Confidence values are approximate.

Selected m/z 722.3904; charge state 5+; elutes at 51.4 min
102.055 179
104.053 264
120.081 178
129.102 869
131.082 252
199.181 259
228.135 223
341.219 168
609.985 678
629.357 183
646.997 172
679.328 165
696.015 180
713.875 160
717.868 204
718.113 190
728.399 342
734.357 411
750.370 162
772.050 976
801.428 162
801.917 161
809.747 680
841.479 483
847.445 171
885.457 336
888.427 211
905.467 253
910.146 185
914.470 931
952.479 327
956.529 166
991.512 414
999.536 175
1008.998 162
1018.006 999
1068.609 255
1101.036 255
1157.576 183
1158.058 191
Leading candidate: GKDATLAAIINIILDEEPETQDDIADRLGVSRR (90%)
Modifications: none
Theoretical neutral mass: 3606.8853 Da
Mass error: +8.4 ppm
Share of listed intensity explained: 55%
Bonds covered: 11 of 32
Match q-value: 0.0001
Protein: Phosphate transport system regulatory protein-related (MMP1199, Q6LXZ4)
Taxon: Methanococcus maripaludis
Fragment annotation:
102.055 179 immonium E
104.053 264 unassigned
120.081 178 unassigned
129.102 869 unassigned
131.082 252 unassigned
199.181 259 unassigned
228.135 223 int IN
341.219 168 int IIN
609.985 678 y16(3+)
629.357 183 y11(2+)
646.997 172 unassigned
679.328 165 unassigned
696.015 180 y18(3+)
713.875 160 unassigned
717.868 204 unassigned
718.113 190 unassigned
728.399 342 b8
734.357 411 y19(3+)
750.370 162 unassigned
772.050 976 y20(3+)
801.428 162 y14(2+)
801.917 161 unassigned
809.747 680 y21(3+)
841.479 483 b9
847.445 171 y22(3+)
885.457 336 y23(3+)
888.427 211 unassigned
905.467 253 y16-H2O(2+)
910.146 185 unassigned
914.470 931 y16(2+)
952.479 327 unassigned
956.529 166 unassigned
991.512 414 unassigned
999.536 175 unassigned
1008.998 162 unassigned
1018.006 999 unassigned
1068.609 255 b11
1101.036 255 y19(2+)
1157.576 183 y20(2+)
1158.058 191 unassigned

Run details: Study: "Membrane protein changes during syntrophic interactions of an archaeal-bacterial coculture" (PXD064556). Species listed for the study: Nitratidesulfovibrio vulgaris str. Hildenborough and Methanococcus maripaludis S2. Recorded for this sample: treatment: monoculture; material: whole cells; medium: CCMA medium, anaerobic, 37 °C; time: stationary phase. Cleavage enzyme: trypsin. Instrument used: Orbitrap Exploris 480. Fragmentation used: HCD.